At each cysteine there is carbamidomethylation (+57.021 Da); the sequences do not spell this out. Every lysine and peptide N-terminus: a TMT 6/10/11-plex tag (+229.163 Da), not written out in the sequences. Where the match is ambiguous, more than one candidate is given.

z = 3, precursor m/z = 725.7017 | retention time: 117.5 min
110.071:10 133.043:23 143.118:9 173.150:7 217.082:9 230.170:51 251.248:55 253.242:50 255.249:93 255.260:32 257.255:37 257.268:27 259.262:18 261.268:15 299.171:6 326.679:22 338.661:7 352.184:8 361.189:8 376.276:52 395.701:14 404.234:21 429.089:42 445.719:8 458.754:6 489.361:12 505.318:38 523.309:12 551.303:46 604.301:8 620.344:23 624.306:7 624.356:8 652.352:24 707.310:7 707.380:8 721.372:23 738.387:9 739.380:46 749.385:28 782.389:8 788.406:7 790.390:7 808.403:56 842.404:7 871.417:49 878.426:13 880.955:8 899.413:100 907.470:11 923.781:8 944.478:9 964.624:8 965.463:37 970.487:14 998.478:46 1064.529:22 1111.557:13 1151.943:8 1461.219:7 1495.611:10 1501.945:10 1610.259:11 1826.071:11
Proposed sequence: SSFTSCVLVSEEDEK
Est. probability: 0.99
Elemental formula: C87[13C]8H153N19[15N]2O34S
Theoretical neutral mass: 2174.0819 Da
Mass error: +0.6 ppm
Intensity explained: 49%
Bond coverage: 13 of 14
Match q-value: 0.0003
Precursor neutral mass: 2174.083 Da
Order not fixed by the main ion series: S1-S2
Peak identities: 133.043 imm C(cam), 230.170 tag ion, 376.276 y1, 404.234 b2, 505.318 y2, 523.309 a3, 551.303 b3, 620.344 y3, 624.356 a4, 652.352 b4, 721.372 b5-H2O, 739.380 b5, 749.385 y4, 871.417 a6, 878.426 y5, 899.413 b6, 965.463 y6, 970.487 a7, 998.478 b7, 1064.529 y7, 1111.557 b8

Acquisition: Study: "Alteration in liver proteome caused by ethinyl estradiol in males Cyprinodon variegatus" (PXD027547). The sample was prepared from Cyprinodon variegatus. Experimental condition: run type: fraction series; material: liver; sex: male; TMT mix: 5 ethinyl estradiol 100 ng/L pools and 5 solvent control (DMSO) pools; time: 7 days exposure. Digestion protease: trypsin. The measurements were made on LTQ Orbitrap Elite.